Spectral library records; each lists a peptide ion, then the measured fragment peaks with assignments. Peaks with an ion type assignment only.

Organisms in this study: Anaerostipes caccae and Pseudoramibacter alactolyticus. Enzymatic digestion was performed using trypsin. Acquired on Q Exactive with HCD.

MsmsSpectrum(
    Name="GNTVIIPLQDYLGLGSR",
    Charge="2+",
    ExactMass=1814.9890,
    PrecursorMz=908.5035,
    peaks=[(136.075,4,"immonium Y"),(172.071,2,"b2"),(173.129,2,"TV-CO internal"),(175.119,2,"y1"),(183.113,2,"TV-H2O internal"),(183.149,2,"IP-CO internal"),(201.124,5,"TV internal"),(211.143,2,"IP internal"),(213.160,3,"VI internal"),(227.176,2,"II internal"),(255.108,10,"b3-H2O"),(273.120,10,"b3"),(339.203,4,"PLQ internal"),(344.195,3,"a4"),(354.177,9,"b4-H2O"),(372.188,12,"b4"),(457.275,2,"a5"),(467.261,10,"b5-H2O"),(468.252,5,"b5-NH3"),(485.276,10,"b5"),(489.281,4,"y5"),(581.330,2,"b6-NH3"),(765.433,10,"y7"),(880.443,3,"y8"),(1008.518,7,"y9"),(1121.591,3,"y10"),(1201.610,3,"y11-NH3"),(1218.649,100,"y11"),(1331.736,25,"y12"),(1444.821,20,"y13")]
)
Confidence: 99%

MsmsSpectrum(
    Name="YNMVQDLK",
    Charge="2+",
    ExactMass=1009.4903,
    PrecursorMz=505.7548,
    peaks=[(72.081,14,"immonium V"),(84.045,6,"immonium Q-NH3"),(84.081,13,"immonium K-NH3"),(86.097,34,"immonium L/I"),(87.056,5,"immonium N"),(88.040,3,"immonium D"),(101.071,10,"immonium Q"),(104.053,9,"immonium M"),(129.102,23,"y1-H2O"),(130.086,7,"y1-NH3"),(136.076,100,"immonium Y"),(147.113,13,"y1"),(203.121,4,"MV-CO internal"),(231.116,4,"MV internal"),(244.093,7,"QD internal"),(246.090,2,"NM internal"),(250.119,5,"a2"),(260.197,19,"y2"),(261.087,10,"b2-NH3"),(278.113,23,"b2"),(343.160,7,"VQD internal"),(345.159,2,"NMV internal"),(357.177,4,"QDL internal"),(375.224,7,"y3"),(409.153,4,"b3"),(474.201,6,"MVQD internal"),(485.275,3,"y4-H2O"),(486.256,7,"y4-NH3"),(503.283,14,"y4"),(602.353,14,"y5"),(733.393,16,"y6"),(830.402,5,"y7-NH3"),(847.432,12,"y7")]
)
Confidence: 99%

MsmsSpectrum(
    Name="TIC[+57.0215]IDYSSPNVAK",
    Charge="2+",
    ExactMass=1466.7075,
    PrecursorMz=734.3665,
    peaks=[(129.102,11,"y1-H2O"),(133.043,52,"immonium C(cam)"),(136.076,7,"immonium Y"),(147.113,12,"y1"),(187.144,100,"a2"),(212.103,6,"PN internal"),(215.140,25,"b2"),(218.150,9,"y2"),(246.127,66,"IC[+57.0215]-CO internal"),(274.123,21,"IC[+57.0215] internal"),(311.171,9,"PNV internal"),(375.170,26,"b3"),(382.209,6,"PNVA internal"),(389.151,29,"C[+57.0215]ID internal"),(528.316,35,"y5"),(615.344,16,"y6"),(618.789,8,"y11-NH3++"),(702.381,28,"y7"),(865.444,37,"y8"),(980.472,74,"y9"),(1093.550,24,"y10"),(1253.586,35,"y11")]
)
Confidence: 99%

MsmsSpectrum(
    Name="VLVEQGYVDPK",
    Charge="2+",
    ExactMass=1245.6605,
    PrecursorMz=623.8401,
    peaks=[(86.097,55,"immonium L/I"),(101.071,10,"immonium Q"),(102.056,5,"immonium E"),(129.102,13,"y1-H2O"),(130.086,6,"y1-NH3"),(136.076,10,"immonium Y"),(147.113,10,"y1"),(185.165,85,"a2"),(201.124,10,"VE-CO internal"),(213.160,83,"b2"),(226.155,10,"y2-H2O"),(229.119,10,"VE internal"),(244.166,100,"y2"),(258.109,6,"EQ internal"),(312.228,8,"b3"),(320.163,3,"GYV internal"),(357.175,10,"VEQ internal"),(359.194,14,"y3"),(414.201,3,"VEQG internal"),(435.186,4,"GYVD internal"),(458.258,4,"y4"),(478.190,4,"EQGY internal"),(621.322,4,"y5"),(678.351,21,"y6"),(789.369,5,"y7-NH3"),(806.406,16,"y7"),(935.447,28,"y8"),(1034.516,31,"y9")]
)
Confidence: 99%